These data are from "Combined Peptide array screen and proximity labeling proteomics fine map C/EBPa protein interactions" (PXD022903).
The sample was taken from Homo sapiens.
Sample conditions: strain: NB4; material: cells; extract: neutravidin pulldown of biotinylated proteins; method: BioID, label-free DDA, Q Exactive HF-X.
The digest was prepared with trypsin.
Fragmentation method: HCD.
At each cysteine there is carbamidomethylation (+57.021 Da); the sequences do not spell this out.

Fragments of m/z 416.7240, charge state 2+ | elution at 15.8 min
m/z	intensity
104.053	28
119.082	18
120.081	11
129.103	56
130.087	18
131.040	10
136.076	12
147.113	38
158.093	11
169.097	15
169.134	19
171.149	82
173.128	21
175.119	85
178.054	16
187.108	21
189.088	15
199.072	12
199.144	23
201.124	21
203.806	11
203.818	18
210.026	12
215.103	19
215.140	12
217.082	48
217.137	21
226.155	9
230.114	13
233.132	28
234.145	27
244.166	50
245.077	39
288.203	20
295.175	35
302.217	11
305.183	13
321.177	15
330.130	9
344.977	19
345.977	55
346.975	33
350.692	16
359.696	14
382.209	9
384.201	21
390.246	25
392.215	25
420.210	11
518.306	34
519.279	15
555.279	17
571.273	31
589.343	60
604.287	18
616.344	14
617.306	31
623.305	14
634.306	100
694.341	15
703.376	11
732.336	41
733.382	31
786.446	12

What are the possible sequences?
- VVDVDASK, 99%

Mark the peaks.
147.113 is y1+; 234.145 is y2+; 305.183 is y3+; 420.210 is y4+; 519.279 is y5+; 634.306 is y6+; 733.382 is y7+; 199.144 is b2+; 129.103 is y1-H2O+; 130.087 is y1-NH3+; 171.149 is a2+; 330.130 is internal DVD